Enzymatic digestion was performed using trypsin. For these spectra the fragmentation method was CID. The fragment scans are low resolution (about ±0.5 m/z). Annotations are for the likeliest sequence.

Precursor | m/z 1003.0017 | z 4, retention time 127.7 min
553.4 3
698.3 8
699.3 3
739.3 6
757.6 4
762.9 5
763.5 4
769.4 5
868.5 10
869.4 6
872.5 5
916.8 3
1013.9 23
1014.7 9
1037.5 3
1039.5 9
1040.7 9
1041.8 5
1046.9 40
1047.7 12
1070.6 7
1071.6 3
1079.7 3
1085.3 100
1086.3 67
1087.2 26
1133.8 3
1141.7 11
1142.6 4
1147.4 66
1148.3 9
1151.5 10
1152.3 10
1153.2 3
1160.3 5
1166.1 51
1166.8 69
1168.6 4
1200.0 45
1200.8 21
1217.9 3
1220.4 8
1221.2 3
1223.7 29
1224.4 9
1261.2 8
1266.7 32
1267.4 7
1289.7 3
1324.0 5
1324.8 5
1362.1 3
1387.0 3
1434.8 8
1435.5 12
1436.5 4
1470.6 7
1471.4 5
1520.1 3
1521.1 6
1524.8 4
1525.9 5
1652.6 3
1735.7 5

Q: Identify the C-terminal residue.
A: K, lysine.

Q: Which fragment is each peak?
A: y9 = 1039.5, y10 = 1168.6, y13 = 1524.8, y13^2 = 762.9, y15 = 1735.7, y15^2 = 868.5, y18^2 = 1037.5, y21^2 = 1220.4, y25^2 = 1434.8, y26^2 = 1470.6, y27^2 = 1520.1, y27^3 = 1013.9, y28^3 = 1046.9, y29^3 = 1085.3, y31^3 = 1166.1, y32^3 = 1200.0, y33^3 = 1223.7, y34^3 = 1266.7, b7 = 757.6, b8 = 872.5, b10 = 1070.6, b11 = 1141.7, b6-H2O = 553.4, b7-H2O = 739.3, y20^2 or y10-NH3 = 1151.5, b10 M+1 = 1071.6, b11 M+1 = 1142.6

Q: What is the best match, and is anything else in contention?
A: VLEATGWDVVAPANFHMPPLKPNPC[Carbamidomethyl]VEPDFAISDFK [99%]

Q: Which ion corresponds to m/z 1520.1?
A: It is y27^2 at m/z 1520.1: the last 27 residues (VAPANFHMPPLKPNPCVEPDFAISDFK), charge 2+.